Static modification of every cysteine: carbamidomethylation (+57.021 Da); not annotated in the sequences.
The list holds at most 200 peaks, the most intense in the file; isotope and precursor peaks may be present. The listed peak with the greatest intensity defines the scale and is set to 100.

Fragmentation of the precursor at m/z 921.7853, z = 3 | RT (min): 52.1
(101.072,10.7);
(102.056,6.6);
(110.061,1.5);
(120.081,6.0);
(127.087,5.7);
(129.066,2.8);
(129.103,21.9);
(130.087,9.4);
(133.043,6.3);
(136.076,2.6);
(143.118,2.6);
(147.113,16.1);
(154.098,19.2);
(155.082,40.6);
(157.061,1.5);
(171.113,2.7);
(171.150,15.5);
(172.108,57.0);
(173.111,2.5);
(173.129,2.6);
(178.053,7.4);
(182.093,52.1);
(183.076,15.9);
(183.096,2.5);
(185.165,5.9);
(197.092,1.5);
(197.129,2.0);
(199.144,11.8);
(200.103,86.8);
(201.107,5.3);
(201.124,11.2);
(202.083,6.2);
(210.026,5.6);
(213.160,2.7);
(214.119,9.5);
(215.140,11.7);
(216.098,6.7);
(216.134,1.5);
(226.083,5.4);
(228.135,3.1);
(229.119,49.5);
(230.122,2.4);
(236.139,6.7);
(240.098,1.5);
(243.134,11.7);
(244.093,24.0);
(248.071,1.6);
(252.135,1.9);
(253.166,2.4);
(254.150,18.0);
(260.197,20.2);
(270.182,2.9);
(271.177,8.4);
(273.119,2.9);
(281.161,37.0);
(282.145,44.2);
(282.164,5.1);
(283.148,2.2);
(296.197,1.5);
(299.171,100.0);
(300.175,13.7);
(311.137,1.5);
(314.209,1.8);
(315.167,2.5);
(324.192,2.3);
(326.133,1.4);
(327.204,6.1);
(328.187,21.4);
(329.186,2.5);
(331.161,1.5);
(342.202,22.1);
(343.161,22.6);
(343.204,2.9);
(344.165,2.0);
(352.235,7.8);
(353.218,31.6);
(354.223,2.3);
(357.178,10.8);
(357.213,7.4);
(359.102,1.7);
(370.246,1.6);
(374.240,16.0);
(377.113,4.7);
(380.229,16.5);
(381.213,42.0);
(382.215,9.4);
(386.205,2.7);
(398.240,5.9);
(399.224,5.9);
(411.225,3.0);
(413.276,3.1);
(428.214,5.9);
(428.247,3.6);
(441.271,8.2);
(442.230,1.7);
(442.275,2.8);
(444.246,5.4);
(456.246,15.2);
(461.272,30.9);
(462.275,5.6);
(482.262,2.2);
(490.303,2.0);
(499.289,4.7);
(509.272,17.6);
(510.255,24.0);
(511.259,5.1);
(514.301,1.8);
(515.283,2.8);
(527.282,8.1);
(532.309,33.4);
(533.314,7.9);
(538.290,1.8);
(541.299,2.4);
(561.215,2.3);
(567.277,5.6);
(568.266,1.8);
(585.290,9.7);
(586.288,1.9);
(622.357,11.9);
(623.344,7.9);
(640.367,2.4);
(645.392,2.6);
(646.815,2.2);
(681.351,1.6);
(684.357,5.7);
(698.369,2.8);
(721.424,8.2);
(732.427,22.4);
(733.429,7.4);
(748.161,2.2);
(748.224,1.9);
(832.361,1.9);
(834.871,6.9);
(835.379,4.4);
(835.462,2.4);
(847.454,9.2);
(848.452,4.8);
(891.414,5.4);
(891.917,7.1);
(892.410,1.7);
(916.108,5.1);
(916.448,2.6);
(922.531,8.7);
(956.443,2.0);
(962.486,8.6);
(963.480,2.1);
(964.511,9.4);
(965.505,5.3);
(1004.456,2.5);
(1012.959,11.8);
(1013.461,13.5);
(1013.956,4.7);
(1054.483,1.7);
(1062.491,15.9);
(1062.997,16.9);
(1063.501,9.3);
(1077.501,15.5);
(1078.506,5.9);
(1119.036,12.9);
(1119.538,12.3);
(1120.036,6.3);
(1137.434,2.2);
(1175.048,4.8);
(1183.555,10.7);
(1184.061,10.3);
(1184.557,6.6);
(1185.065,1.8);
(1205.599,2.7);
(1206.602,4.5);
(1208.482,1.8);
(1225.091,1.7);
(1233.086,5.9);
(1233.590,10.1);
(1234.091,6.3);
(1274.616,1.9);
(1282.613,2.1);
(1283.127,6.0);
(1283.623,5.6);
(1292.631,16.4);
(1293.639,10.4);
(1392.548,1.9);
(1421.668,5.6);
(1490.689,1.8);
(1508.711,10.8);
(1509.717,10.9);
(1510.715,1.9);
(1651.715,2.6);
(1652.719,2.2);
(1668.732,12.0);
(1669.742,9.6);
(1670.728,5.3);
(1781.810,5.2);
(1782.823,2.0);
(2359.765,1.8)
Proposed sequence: QAVVEIVNEICSESKDDDSIASNLK
Chance of being right: 99%
Next best: none
Intensity explained: 84%
Backbone bonds with an ion: 22 of 24
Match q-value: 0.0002
Precursor neutral mass: 2762.334 Da
Residues the ladder does not order: Q1-A2, N8-E9
Peak labels:
101.072 a1
102.056 imm E
129.103 y1-18
130.087 y1-17
133.043 imm C(cam)
143.118 int(AV-28)
147.113 y1
171.113 int(AV)
171.150 int(VV-28)
172.108 a2
173.111 a2+i
173.129 int(SI-28)
182.093 b2-18
183.076 b2-17
183.096 b2-18+i
185.165 int(IV-28)
199.144 int(VV)
200.103 b2
201.107 b2+i
201.124 int(SI)
202.083 int(SN)
213.160 int(IV)
214.119 int(VN)
215.140 int(EI-28)
216.098 int(NE-28)
216.134 int(SK)
226.083 int(NE-18)
228.135 int(NL)
229.119 int(VE)
230.122 int(VE)+i
243.134 int(EI)
244.093 int(NE)
248.071 int(CS)
260.197 y2
270.182 int(AVV)
271.177 a3
273.119 int(ASN)
281.161 b3-18
282.145 b3-17
282.164 b3-18+i
283.148 b3-17+i
299.171 b3
300.175 b3+i
315.167 int(SNL)
324.192 int(VEI-18)
327.204 int(IVN)
328.187 int(VVE)
331.161 int(SKD)
342.202 int(VEI)
343.161 int(VNE)
343.204 int(VEI)+i
344.165 int(VNE)+i
357.178 int(NEI)
357.213 y3-17
359.102 int(CSE-18)
370.246 a4
374.240 y3
377.113 int(CSE)
380.229 b4-18
381.213 b4-17
382.215 b4-17+i
386.205 int(IASN)
398.240 b4
399.224 int(AVVE)
441.271 int(VVEI)
442.275 int(VVEI)+i
444.246 y4-17
456.246 int(EIVN)
461.272 y4
462.275 y4+i
499.289 a5
509.272 b5-18
510.255 b5-17
511.259 b5-17+i
514.301 y5-18
515.283 y5-17
527.282 b5
532.309 y5
533.314 y5+i
622.357 b6-18
623.344 b6-17
640.367 b6
645.392 y6
646.815 y12(2+)
721.424 b7-18
732.427 y7
733.429 y7+i
834.871 y15(2+)
835.379 y15(2+)+i
835.462 b8-18
847.454 y8
848.452 y8+i
891.414 y16(2+)
891.917 y16(2+)+i
916.108 precursor-17(3+)
916.448 precursor-17(3+)+i
962.486 y9
964.511 b9-18
1012.959 y18(2+)
1013.461 y18(2+)+i
1013.956 y18(2+)+2i
1062.491 y19(2+)
1062.997 y19(2+)+i
1063.501 y19(2+)+2i
1077.501 y10
1078.506 y10+i
1119.036 y20(2+)
1119.538 y20(2+)+i
1120.036 y20(2+)+2i
1175.048 y21-17(2+)
1183.555 y21(2+)
1184.061 y21(2+)+i
1184.557 y21(2+)+2i
1185.065 y21(2+)+3i
1205.599 y11
1233.086 y22(2+)
1233.590 y22(2+)+i
1234.091 y22(2+)+2i
1274.616 y12-18
1282.613 y23(2+)
1292.631 y12
1293.639 y12+i
1421.668 y13
1490.689 y14-18
1508.711 y14
1509.717 y14+i
1510.715 y14+2i
1651.715 y15-17
1652.719 y15-17+i
1668.732 y15
1669.742 y15+i
1781.810 y16
1782.823 y16+i

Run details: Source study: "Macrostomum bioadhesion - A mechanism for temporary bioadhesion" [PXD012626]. The sample under study is from Macrostomum lignano. Experimental condition: strain: DV1; material: tail tissue; extract: deglycosylated. The digest was prepared with trypsin. Instrument used: Q Exactive. Fragmentation used: HCD.